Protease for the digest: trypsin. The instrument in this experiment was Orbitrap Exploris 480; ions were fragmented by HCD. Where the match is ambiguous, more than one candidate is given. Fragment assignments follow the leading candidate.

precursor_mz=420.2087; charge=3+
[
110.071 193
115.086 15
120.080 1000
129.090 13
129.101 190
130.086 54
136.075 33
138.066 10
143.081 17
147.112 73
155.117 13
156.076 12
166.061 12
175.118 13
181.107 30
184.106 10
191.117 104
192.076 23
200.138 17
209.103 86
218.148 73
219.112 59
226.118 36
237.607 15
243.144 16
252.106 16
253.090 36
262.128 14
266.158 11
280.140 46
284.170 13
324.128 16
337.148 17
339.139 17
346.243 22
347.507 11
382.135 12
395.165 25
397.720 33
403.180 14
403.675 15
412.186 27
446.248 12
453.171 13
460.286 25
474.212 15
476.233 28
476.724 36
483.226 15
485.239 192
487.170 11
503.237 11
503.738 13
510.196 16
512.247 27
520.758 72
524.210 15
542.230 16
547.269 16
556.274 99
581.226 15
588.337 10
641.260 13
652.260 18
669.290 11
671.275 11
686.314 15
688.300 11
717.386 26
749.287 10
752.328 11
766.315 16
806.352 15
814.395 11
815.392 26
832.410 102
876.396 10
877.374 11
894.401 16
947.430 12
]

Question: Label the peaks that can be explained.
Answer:
- H immonium, 110.071
- internal AA-CO, 115.086
- F immonium, 120.080
- y1-H2O, 129.101
- y1-NH3, 130.086
- internal AA, 143.081
- y1, 147.112
- internal AH-CO, 181.107
- a2, 191.117
- y2-H2O, 200.138
- internal AH, 209.103
- y2, 218.148
- b2, 219.112
- internal NK, 243.144
- internal HD, 253.090
- internal AAH, 280.140
- internal AHD, 324.128
- y3, 346.243
- y9+++, 347.507
- internal HDE, 382.135
- internal AAHD, 395.165
- internal AHDE, 453.171
- y4, 460.286
- y8-H2O++, 476.233
- y8-NH3++, 476.724
- y8++, 485.239
- y9-NH3++, 512.247
- y9++, 520.758
- b5, 542.230
- y10-H2O++, 547.269
- y10++, 556.274
- b6, 671.275
- y6, 717.386
- y7-H2O, 814.395
- y7-NH3, 815.392
- y7, 832.410

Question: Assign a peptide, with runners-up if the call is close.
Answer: FAAHDEQNKAK
How sure: 99%